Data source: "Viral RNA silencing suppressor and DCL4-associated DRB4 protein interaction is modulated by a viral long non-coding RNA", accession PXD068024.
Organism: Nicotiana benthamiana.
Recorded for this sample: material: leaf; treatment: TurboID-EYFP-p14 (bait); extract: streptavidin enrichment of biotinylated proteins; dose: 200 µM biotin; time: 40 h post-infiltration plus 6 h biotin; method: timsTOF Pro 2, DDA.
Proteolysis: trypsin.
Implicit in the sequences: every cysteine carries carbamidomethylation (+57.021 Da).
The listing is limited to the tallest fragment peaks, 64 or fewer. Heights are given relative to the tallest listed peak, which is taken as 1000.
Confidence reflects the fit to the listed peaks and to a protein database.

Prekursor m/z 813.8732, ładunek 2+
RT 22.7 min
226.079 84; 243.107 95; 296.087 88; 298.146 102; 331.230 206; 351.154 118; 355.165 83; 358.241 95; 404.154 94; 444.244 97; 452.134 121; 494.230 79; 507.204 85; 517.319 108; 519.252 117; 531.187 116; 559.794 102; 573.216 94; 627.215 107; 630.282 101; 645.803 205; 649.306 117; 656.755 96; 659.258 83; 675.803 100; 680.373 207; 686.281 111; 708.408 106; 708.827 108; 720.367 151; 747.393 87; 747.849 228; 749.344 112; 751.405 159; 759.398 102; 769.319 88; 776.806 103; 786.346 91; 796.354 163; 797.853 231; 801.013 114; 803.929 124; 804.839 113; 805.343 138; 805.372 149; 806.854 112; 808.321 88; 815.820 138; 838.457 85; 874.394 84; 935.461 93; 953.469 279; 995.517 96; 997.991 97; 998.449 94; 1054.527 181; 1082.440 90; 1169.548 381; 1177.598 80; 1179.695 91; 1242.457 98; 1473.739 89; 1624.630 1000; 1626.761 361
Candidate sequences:
#1 NQSQDTDSAYWALK, 99%
Modifications: none | Elemental formula: C70H103N19O26 | Explained intensity: 29% | Bond coverage: 10 of 13 | Neutral mass: 1625.732 Da | Order not fixed by the main ion series: N1-Q2, A12-K14
Peak assignments: b2-NH3 at 226.08, b2 at 243.11, y3 at 331.23, y4 at 517.32, y9-NH3(2+) at 519.25, b5 at 573.22, y11(2+) at 649.31, y5 at 680.37, y13-H2O(2+) at 747.85, y6 at 751.41, prec-NH3(2+) at 805.37, y7 at 838.46, y8-H2O at 935.46, y8 at 953.47, y9 at 1054.53, y10 at 1169.55